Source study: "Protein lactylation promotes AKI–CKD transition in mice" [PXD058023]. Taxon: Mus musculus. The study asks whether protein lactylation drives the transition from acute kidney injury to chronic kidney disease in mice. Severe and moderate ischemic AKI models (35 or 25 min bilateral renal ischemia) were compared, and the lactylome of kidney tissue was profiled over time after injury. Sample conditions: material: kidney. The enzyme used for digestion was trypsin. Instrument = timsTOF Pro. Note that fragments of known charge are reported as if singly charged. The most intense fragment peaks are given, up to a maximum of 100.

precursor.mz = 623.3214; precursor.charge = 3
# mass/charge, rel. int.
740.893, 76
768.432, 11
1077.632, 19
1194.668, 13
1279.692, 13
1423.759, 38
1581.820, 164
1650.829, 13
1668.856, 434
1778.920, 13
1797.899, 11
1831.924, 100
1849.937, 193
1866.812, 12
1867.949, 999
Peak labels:
  768.432 y5
  1077.632 y8
  1279.692 y10
  1423.759 y12
  740.893 y13²⁺
  1581.820 y14
  1668.856 y15
  1650.829 y15-H2O
  1778.920 y16-H2O
  1867.949 precursor
Peptide: AQSTGGSSDPVLHEK[hydroxyisobutyryl]IR (possible)
Measured neutral mass: 1866.942 Da